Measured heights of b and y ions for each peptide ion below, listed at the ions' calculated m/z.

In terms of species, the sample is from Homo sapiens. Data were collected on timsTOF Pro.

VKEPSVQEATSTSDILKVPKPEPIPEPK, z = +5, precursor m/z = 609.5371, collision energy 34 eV
- 244.166 | 45.2 "y2",
- 357.213 | 50.2 "b3",
- 453.750 | 28.9 "y8++",
- 454.266 | 33.5 "b4",
- 470.261 | 85.8 "y4",
- 541.298 | 30.0 "b5",
- 566.324 | 19.8 "y10++",
- 583.345 | 23.9 "y5",
- 640.366 | 28.4 "b6",
- 680.398 | 31.5 "y6",
- 736.448 | 41.1 "y13++",
- 768.425 | 45.7 "b7",
- 792.990 | 44.2 "y14++",
- 809.440 | 19.3 "y7",
- 897.468 | 32.5 "b8",
- 906.493 | 100.0 "y8",
- 907.481 | 34.0 "b17++",
- 944.543 | 56.3 "y17++",
- 988.059 | 32.0 "y18++",
- 1034.588 | 29.4 "y9",
- 1131.641 | 47.2 "y10",
- 1230.709 | 24.9 "y11"

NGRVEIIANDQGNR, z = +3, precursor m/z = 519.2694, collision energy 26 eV
- 295.138 | 47.3 "y5++",
- 474.242 | 23.7 "y4",
- 541.783 | 48.6 "b10++",
- 556.284 | 11.2 "b5",
- 589.269 | 25.3 "y5",
- 634.323 | 36.5 "b12++",
- 669.368 | 100.0 "b6",
- 703.312 | 34.0 "y6",
- 774.349 | 75.1 "y7",
- 782.452 | 19.9 "b7",
- 853.489 | 25.7 "b8"

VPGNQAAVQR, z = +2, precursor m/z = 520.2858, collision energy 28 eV
- 402.246 | 23.6 "y3",
- 473.283 | 48.3 "y4",
- 496.251 | 69.7 "b5",
- 544.320 | 98.9 "y5",
- 672.379 | 96.6 "y6",
- 786.422 | 100.0 "y7",
- 843.443 | 27.0 "y8",
- 940.496 | 22.5 "y9"

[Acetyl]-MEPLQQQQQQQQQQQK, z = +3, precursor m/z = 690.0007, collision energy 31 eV
- 458.236 | 94.4 "y7++",
- 531.289 | 42.6 "y4",
- 641.296 | 39.8 "b5",
- 778.382 | 50.0 "y12++",
- 787.406 | 43.5 "y6",
- 883.451 | 66.7 "y14++",
- 897.415 | 41.7 "b7",
- 915.464 | 100.0 "y7"

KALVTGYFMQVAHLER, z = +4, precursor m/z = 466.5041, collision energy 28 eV
- 412.292 | 84.6 "b4",
- 417.246 | 100.0 "y3",
- 554.305 | 53.1 "y4",
- 625.342 | 81.5 "y5",
- 724.410 | 63.1 "y6",
- 733.424 | 39.2 "b7",
- 852.469 | 36.2 "y7"